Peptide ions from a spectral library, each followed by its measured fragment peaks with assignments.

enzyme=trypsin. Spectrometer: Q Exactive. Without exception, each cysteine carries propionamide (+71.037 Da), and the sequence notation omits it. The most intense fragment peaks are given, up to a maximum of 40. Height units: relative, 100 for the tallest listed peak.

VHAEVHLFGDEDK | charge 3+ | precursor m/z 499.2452
110.072 → 100 [immonium H]
120.081 → 32 [immonium F]
129.103 → 32 [y1-H2O]
130.087 → 19 [y1-NH3]
136.076 → 20
147.113 → 24 [y1]
166.061 → 31
171.149 → 30
173.128 → 12
175.119 → 21
185.165 → 10
187.144 → 18
199.146 → 9
199.181 → 44
201.087 → 13 [AE internal]
209.140 → 16 [a2]
213.159 → 9
220.108 → 20
227.176 → 19
237.135 → 37 [b2]
244.108 → 9
262.140 → 21 [y2]
287.641 → 26
337.176 → 15 [b6 2+]
373.171 → 9 [y3-H2O]
391.184 → 10 [y3]
411.247 → 18
437.215 → 35 [b4]
471.268 → 14
536.283 → 15 [b5]
561.295 → 9
563.229 → 21 [y5]
574.269 → 9
597.311 → 12
668.349 → 20
710.300 → 33 [y6]
739.383 → 15
823.385 → 19 [y7]
869.427 → 9
1070.486 → 31
Chance of being right: 99%

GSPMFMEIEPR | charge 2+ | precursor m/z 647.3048
101.072 → 16
110.072 → 13
115.087 → 10
116.071 → 10
120.081 → 29 [immonium F]
129.102 → 10
136.076 → 19
147.113 → 8
153.102 → 39
169.097 → 22
175.119 → 26 [y1]
201.106 → 54 [PM-CO internal]
218.143 → 9
224.103 → 16 [b3-H2O]
229.100 → 45 [PM internal]
242.114 → 10 [b3]
242.150 → 8
251.101 → 27
255.145 → 15 [y2-NH3]
272.172 → 69 [y2]
284.161 → 14
297.156 → 13
376.167 → 20 [PMF internal]
401.216 → 8 [y3]
402.250 → 10
499.778 → 8
514.299 → 23 [y4]
515.330 → 16
575.276 → 10 [y9 2+]
643.342 → 36 [y5]
759.456 → 24
773.436 → 12
774.382 → 59 [y6]
837.430 → 8
888.499 → 24
890.492 → 8
921.451 → 100 [y7]
1016.558 → 10
1052.487 → 36 [y8]
1149.543 → 9 [y9]
Chance of being right: 99%